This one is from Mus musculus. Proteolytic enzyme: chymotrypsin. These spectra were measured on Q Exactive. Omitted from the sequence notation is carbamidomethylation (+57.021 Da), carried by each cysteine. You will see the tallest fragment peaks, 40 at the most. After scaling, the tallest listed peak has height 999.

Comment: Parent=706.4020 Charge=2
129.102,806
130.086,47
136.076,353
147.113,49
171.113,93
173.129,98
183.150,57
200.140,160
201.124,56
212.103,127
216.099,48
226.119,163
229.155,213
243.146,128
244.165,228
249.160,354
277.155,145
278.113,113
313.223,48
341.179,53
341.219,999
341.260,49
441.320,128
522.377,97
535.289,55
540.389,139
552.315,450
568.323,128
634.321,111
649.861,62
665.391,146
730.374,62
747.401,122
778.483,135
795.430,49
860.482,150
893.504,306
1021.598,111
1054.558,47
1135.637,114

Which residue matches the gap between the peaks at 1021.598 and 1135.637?
Gap: 114.039 | Match: asparagine (N) | Residue mass: 114.043

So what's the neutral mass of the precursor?
Computed: 1410.789 Da. Method: (m/z − 1.00728) × 2.

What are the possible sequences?
IYNKDLLPNPPK (very strong)

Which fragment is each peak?
y1-18 129.10, y1-17 130.09, imm. Y 136.08, y1 147.11, int. PN 212.10, int. NK 243.15, y2 244.17, a2 249.16, b2 277.16, int. YN 278.11, y3 341.22, y5-17 535.29, y5 552.32, y10(2+) 568.32, b5 634.32, y11(2+) 649.86, y6 665.39, b6-17 730.37, b6 747.40, y7 778.48, b7 860.48, y8 893.50, y9 1021.60, b9-17 1054.56, y10 1135.64

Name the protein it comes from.
Maltose/maltodextrin-binding periplasmic protein (malE, P0AEX9, Escherichia coli), residues 142 to 153.

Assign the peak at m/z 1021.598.
The signal at m/z 1021.598 is annotated y9: the last 9 residues (KDLLPNPPK), charge 1+.